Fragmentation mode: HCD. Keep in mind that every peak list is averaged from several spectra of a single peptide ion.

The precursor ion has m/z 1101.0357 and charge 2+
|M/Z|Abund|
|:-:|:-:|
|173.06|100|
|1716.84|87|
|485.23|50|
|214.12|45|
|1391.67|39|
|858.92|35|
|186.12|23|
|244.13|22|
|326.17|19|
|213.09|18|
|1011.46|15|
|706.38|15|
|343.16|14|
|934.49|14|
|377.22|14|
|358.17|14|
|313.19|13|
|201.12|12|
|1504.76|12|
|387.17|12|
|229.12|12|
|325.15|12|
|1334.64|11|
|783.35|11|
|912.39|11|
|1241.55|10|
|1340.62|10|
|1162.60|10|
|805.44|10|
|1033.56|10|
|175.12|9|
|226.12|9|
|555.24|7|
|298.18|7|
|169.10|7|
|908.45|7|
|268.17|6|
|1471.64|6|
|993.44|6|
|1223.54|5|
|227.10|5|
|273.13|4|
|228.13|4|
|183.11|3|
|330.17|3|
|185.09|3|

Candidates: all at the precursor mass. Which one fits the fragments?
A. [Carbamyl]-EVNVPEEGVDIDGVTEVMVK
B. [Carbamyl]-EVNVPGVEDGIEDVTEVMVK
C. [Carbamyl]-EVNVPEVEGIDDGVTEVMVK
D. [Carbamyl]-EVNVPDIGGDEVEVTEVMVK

D, peptide [Carbamyl]-EVNVPDIGGDEVEVTEVMVK.

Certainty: 0.99
Fragment assignments: 377.22 y3; 706.38 y6; 805.44 y7; 934.49 y8; 1033.56 y9; 1162.60 y10; 1334.64 y12; 1391.67 y13; 1504.76 y14; 1716.84 y16; 858.92 y16^2; 908.45 y17^2; 173.06 b1; 485.23 b4; 244.13 a2; 358.17 a3; 183.11 int. VT-H2O; 185.09 int. PD-CO; 186.12 int. VN-CO; 201.12 int. VT; 213.09 int. PD; 214.12 int. VN; 228.13 int. IGG; 229.12 int. DI; 313.19 int. VNV; 326.17 int. PDI; 330.17 int. EVT; 343.16 int. DIGG; 555.24 int. PDIGGD